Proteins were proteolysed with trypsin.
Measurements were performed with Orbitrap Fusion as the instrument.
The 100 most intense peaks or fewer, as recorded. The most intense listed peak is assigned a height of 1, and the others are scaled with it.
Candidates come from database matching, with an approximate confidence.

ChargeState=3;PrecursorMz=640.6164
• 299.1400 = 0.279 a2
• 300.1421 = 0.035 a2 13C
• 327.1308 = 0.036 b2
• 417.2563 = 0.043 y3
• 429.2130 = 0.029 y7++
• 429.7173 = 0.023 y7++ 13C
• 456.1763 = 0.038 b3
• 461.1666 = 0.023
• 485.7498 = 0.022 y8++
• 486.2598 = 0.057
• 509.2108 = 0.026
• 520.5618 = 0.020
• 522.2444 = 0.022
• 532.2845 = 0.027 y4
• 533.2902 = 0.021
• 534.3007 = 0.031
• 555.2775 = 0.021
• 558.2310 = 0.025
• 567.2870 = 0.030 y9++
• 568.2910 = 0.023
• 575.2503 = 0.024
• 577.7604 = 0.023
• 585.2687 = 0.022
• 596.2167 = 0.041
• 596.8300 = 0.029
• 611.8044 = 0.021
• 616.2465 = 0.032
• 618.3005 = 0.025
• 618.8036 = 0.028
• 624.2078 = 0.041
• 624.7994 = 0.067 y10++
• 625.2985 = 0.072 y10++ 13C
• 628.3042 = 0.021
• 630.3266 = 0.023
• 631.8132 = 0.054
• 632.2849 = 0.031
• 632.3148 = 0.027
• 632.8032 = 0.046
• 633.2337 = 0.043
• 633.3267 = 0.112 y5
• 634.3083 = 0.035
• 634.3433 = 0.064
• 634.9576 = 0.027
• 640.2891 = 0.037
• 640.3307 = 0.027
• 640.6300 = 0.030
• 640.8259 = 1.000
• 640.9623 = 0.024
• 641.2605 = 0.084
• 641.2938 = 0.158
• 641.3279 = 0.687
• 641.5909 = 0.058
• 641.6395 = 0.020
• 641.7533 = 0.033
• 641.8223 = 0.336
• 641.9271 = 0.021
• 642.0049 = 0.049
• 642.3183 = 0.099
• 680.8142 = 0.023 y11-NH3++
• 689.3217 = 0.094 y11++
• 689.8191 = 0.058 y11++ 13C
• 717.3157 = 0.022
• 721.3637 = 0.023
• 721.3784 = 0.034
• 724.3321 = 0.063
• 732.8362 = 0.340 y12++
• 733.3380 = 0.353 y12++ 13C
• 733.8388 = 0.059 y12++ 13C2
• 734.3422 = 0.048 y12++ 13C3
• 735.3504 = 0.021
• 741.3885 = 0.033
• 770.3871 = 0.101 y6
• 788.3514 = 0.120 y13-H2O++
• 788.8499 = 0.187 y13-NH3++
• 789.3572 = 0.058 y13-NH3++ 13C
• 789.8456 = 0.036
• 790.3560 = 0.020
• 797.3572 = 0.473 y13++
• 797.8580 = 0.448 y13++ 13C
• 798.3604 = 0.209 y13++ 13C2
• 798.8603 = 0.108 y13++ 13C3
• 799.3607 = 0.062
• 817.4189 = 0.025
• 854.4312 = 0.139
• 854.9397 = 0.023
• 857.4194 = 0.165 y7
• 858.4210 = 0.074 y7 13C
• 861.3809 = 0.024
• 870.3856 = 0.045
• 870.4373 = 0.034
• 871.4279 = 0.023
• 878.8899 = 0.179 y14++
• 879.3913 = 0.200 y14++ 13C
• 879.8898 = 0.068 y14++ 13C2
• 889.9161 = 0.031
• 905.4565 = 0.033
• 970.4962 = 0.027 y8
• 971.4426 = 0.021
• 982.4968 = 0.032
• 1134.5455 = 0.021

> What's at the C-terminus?
Arginine (R)

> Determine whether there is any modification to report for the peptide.
No, there is none to report.

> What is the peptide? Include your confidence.
#1 YYESEDYISHTDNKR - firm